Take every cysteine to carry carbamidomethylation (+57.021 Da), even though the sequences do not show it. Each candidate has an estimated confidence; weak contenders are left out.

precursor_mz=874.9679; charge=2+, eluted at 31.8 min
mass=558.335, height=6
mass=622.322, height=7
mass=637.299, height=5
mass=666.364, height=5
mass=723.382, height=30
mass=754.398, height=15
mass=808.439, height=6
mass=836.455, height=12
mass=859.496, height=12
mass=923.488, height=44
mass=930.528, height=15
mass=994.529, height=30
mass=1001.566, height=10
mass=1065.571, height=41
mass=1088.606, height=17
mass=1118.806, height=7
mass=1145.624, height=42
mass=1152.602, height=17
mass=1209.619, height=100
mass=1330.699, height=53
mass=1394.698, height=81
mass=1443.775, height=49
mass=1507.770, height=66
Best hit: IQLGQGSAASITTNM(ox)LK - 0.99
PTMs: oxidation on M15; Matched intensity: 87%; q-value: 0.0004; Observed mass: 1747.921 Da; Order not shown by the fragments: I1-Q2, G4-Q5, T13-K17
Ion assignments:
mass=558.335, height=6 (?)
mass=622.322, height=7 (y5)
mass=637.299, height=5 (?)
mass=666.364, height=5 (b7-H2O)
mass=723.382, height=30 (y6)
mass=754.398, height=15 (y15^2+)
mass=808.439, height=6 (b9-H2O)
mass=836.455, height=12 (y7)
mass=859.496, height=12 (y8-CH4SO)
mass=923.488, height=44 (y8)
mass=930.528, height=15 (y9-CH4SO)
mass=994.529, height=30 (y9)
mass=1001.566, height=10 (y10-CH4SO)
mass=1065.571, height=41 (y10)
mass=1088.606, height=17 (?)
mass=1118.806, height=7 (?)
mass=1145.624, height=42 (y12-CH4SO)
mass=1152.602, height=17 (y11)
mass=1209.619, height=100 (y12)
mass=1330.699, height=53 (y14-CH4SO)
mass=1394.698, height=81 (y14)
mass=1443.775, height=49 (?)
mass=1507.770, height=66 (y15)

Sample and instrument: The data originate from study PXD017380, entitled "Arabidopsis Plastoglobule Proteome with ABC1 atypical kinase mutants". Sampled organism(s): Arabidopsis thaliana. Enzymatic digestion was performed using trypsin. Instrument: Q Exactive.